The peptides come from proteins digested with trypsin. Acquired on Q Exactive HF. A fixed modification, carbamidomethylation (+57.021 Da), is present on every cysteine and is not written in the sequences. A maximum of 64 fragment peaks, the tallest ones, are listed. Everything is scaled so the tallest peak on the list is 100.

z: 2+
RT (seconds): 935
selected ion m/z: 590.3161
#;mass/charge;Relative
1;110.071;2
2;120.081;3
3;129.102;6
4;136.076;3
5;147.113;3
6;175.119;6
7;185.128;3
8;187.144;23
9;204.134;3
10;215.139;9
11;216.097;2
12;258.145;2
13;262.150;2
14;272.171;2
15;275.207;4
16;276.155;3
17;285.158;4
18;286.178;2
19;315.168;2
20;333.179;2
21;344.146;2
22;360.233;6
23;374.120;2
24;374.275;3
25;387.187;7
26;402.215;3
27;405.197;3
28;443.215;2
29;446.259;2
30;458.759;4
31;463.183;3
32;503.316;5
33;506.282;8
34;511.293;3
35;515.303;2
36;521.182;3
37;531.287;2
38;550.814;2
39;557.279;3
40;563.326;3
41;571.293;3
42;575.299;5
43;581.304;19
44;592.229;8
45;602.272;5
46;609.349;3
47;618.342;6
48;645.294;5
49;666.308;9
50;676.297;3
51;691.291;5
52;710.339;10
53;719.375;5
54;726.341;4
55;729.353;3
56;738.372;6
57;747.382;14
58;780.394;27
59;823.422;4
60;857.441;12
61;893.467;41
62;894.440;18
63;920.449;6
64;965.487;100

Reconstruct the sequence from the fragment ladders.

The precursor ion at m/z 590.3161 carries charge 2+, so its neutral mass is 1178.618 Da.

y ions in order from the C-terminus, measured from water plus a proton (19.018):
y1 147.113: +128.095 = K
y2 275.207: +128.094 = K
y3 374.275: +99.068 = V
y4 503.316: +129.041 = E
y5 618.342: +115.026 = D
y6 747.382: +129.040 = E
y7 894.440: +147.058 = F
y8 965.487: +71.047 = A
From the last y ion to the intact peptide (MH+): 214.14 = a gap consistent with L/I + T

b series | from N-terminus | start H+ (1.007):
b2 215.139: +214.132 = a gap consistent with L/I + T
b3 286.178: +71.039 = A

Result: (214.132 Da)AFEDEVKK, incomplete where a mass is shown.

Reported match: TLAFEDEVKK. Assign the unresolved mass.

The gap of 214.132 is TL, calculated 214.132.
The whole peptide comes to 1178.618 Da, against 1178.618 measured.

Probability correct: 99%
What each peak is:
* 147.113 = y1 +K
* 275.207 = y2 +K
* 374.275 = y3 +V
* 503.316 = y4 +E
* 618.342 = y5 +D
* 747.382 = y6 +E
* 894.440 = y7 +F
* 965.487 = y8 +A
* 215.139 = b2 +TL
* 286.178 = b3 +A
* 129.102 = y1-H2O
* 187.144 = a2
* 581.304 = parent-H2O++
* 185.128 = int LA
* 344.146 = int DEV
* 374.120 = int EDE
* 463.183 = int AFED
* 521.182 = int FEDE
* 120.081 = imm F